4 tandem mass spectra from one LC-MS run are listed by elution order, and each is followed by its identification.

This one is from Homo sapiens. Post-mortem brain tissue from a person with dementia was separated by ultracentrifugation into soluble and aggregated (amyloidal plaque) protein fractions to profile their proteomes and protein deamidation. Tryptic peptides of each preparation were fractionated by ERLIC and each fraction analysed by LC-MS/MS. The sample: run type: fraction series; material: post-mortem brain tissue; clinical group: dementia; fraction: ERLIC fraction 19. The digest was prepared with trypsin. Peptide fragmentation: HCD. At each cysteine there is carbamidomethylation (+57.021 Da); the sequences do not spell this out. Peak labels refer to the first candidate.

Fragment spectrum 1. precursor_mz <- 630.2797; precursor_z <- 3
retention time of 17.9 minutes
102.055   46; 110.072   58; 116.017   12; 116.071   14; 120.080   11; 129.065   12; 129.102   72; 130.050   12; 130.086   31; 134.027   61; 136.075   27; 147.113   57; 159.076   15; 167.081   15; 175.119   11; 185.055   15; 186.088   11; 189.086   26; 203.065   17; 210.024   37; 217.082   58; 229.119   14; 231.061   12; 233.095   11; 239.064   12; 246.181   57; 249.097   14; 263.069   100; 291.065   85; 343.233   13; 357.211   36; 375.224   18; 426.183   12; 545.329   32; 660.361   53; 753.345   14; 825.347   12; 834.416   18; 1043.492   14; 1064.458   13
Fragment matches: y1 (147.113), y2 (246.181), y3 (375.224), y5 (545.329), y6 (660.361), y8 (834.416), y10 (1064.458), b7 (825.347), y1-H2O (129.102), y1-NH3 (130.086), y3-H2O (357.211), imm(E) (102.055), imm(H) (110.072)
Possible sequences:
1) CEVQ[+0.9840]HGIDDSSDAVEVK (90%)
Calculated mass: 1887.8156 Da; Intensity explained: 43%; Protein: Brevican core protein (BCAN, Q96GW7); Location: 137-153; Precursor neutral mass: 1887.817 Da; Order not fixed by the main ion series: C1-I7, A13-V14

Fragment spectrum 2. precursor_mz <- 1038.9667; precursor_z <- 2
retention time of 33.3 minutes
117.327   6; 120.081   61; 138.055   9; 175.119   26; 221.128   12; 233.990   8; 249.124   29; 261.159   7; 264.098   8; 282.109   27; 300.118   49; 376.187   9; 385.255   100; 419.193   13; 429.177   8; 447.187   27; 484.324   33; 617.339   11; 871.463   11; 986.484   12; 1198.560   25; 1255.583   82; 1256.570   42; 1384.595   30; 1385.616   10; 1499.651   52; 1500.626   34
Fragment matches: y1 (175.119), y3 (385.255), y4 (484.324), y8 (986.484), y10 (1198.560), y11 (1255.583), y13 (1499.651), b3-H2O (300.118), b4-H2O (447.187), int. TF-CO (221.128), int. TF (249.124), int. FL (261.159), int. FLD (376.187), imm(F) (120.081)
Possible sequences:
1) ESTFLDEGPDDEQ[+0.9840]EVPLR (99%)
Calculated mass: 2075.9171 Da; Intensity explained: 71%; Protein: Microtubule-associated protein 1A (MAP1A, P78559); Location: 1726-1743; Precursor neutral mass: 2075.919 Da; Order not fixed by the main ion series: E1-L5, D6-E7, P9-D10, D11-E14, P16-L17

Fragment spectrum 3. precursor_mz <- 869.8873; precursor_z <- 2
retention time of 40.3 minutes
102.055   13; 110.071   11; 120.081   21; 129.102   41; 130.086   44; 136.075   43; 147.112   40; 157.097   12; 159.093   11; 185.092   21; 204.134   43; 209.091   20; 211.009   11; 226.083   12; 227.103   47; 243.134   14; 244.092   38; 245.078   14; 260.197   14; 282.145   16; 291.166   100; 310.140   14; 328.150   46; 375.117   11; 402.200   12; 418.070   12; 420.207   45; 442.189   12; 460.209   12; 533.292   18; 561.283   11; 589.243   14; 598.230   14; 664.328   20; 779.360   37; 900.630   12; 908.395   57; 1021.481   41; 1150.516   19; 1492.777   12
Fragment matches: y1 (147.112), y2 (204.134), y3 (291.166), y4 (420.207), y5 (533.292), y6 (664.328), y7 (779.360), y8 (908.395), y9 (1021.481), y10 (1150.516), b4 (460.209), b5 (589.243), y1-H2O (129.102), y1-NH3 (130.086), y4-H2O (402.200), b2-H2O (227.103), b3-H2O (328.150), b4-H2O (442.189), int. NE-H2O (226.083), int. EL (243.134), int. NE (244.092), int. ED (245.078), imm(E) (102.055)
Possible sequences:
1) [+42.0106]-TTTNEELEDMLESGK (99%)
Calculated mass: 1737.7615 Da; Intensity explained: 73%; Protein: Syntaxin-1B (STX1B, P61266); Location: 158-172; Precursor neutral mass: 1737.760 Da; Order not fixed by the main ion series: T1-N4

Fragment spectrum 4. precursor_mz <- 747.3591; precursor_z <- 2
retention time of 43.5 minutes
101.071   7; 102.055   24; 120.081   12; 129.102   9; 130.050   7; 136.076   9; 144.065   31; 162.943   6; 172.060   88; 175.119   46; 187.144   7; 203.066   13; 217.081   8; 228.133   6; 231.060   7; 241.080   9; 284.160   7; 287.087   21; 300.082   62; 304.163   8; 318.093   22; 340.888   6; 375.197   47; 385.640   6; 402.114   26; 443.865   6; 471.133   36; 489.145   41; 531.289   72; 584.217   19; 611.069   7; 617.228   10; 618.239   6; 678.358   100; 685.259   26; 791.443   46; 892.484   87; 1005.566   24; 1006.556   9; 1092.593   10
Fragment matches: y1 (175.119), y2 (304.163), y3 (375.197), y5 (531.289), y6 (678.358), y7 (791.443), y8 (892.484), y9 (1005.566), y10 (1092.593), b1 (172.060), b2 (287.087), b3 (402.114), b4 (489.145), b4-H2O (471.133), b5-H2O (584.217), b6-H2O (685.259), a1 (144.065), int. DS (203.066), int. GVA (228.133), int. DD (231.060), int. DDS-H2O (300.082), int. DDS (318.093), imm(E) (102.055), imm(F) (120.081)
Possible sequences:
1) [+42.0106]-EDDSLTIFGVAER (99%)
Calculated mass: 1492.7046 Da; Intensity explained: 88%; Protein: Neurofascin (NFASC, O94856); Location: 573-585; Precursor neutral mass: 1492.704 Da; Order not fixed by the main ion series: G9-V10